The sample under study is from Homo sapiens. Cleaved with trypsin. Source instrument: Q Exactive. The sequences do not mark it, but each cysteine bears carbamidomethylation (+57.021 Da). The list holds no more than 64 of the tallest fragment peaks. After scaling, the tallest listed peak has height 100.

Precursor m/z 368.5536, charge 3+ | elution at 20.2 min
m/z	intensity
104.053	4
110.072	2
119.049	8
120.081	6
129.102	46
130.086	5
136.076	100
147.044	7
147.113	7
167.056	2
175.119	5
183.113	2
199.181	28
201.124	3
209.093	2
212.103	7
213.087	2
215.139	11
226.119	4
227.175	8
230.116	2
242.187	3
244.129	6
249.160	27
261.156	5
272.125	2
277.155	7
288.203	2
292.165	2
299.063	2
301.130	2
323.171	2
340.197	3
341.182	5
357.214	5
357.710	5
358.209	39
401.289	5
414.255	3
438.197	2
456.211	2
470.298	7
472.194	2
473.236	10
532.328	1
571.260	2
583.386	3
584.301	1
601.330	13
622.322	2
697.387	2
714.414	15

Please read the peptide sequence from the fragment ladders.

The precursor's neutral mass is 1102.639 Da, given m/z 368.5536 and charge 3+.

y ladder as read from the C-terminus, with water plus a proton (19.018) as the base:
y1 147.113: +128.095 = K
y2 261.156: +114.043 = N
y3 358.209: +97.053 = P
y4 473.236: +115.027 = D
y5 601.330: +128.094 = K
y6 714.414: +113.084 = L/I
Beyond the last y ion, up to the whole peptide (MH+): 389.23 = an unassigned stretch

Reading, N- to C-terminus: <389.23>LKDPNK (unresolved stretches are given as masses). Any L could be I.

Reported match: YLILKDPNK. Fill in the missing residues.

The gap of 389.23 is YLI, calculated 389.231.
Whole peptide: calculated 1102.639 Da, measured 1102.639.

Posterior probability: 99%
Labelled peaks: y1-H2O = 129.102; y1-NH3 = 130.086; immonium Y = 136.076; y1 = 147.113; internal LI-CO = 199.181; internal PN = 212.103; internal DP = 213.087; internal LI = 227.175; internal LK = 242.187; y2-NH3 = 244.129; a2 = 249.160; y2 = 261.156; b2 = 277.155; y5-H2O++ = 292.165; y3-H2O = 340.197; y3-NH3 = 341.182; internal LKD = 357.214; y6++ = 357.710; y3 = 358.209; y7++ = 414.255; y4-NH3 = 456.211; internal ILKD = 470.298; y4 = 473.236; y5-NH3 = 584.301; y5 = 601.330; y6-NH3 = 697.387; y6 = 714.414